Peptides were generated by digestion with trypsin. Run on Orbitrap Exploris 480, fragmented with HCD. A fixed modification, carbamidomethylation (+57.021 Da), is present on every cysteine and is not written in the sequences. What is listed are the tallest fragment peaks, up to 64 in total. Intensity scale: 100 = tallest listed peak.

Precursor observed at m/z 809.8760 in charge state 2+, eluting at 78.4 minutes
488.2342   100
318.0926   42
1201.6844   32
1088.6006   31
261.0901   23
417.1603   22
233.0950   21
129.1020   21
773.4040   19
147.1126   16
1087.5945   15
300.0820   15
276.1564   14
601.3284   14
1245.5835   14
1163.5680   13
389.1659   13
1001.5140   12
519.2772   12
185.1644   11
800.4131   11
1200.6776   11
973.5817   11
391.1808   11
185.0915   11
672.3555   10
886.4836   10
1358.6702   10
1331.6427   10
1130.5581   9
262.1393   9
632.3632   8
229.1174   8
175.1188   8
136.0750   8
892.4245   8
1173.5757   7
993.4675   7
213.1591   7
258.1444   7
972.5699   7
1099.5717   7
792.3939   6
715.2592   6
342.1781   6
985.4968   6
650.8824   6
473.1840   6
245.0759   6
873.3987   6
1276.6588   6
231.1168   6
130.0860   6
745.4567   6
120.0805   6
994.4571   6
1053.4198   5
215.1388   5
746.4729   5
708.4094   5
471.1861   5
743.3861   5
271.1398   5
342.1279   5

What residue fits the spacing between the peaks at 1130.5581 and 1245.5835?
gap=115.0254; residue=aspartate (D); residue mass=115.0269

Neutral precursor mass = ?
1617.737 Da, found by subtracting 1.00728 from the m/z and multiplying the difference by 2.

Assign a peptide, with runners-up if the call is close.
EMLDEDLTAIPDEK
Estimated confidence: 99%

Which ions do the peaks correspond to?
ion	m/z
y1-H2O	129.1020
y1-NH3	130.0860
y1	147.1126
a2	233.0950
y2-H2O	258.1444
b2	261.0901
y2	276.1564
internal PDE	342.1279
y3	391.1808
b4-H2O	471.1861
internal LDED	473.1840
y4	488.2342
y6	672.3555
b6-H2O	715.2592
y7	773.4040
y8	886.4836
y9	1001.5140
y10	1130.5581
y11	1245.5835
y12	1358.6702

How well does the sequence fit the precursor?
The mass error is -4.3 ppm, as the calculated m/z is 809.8795.

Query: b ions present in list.
b2.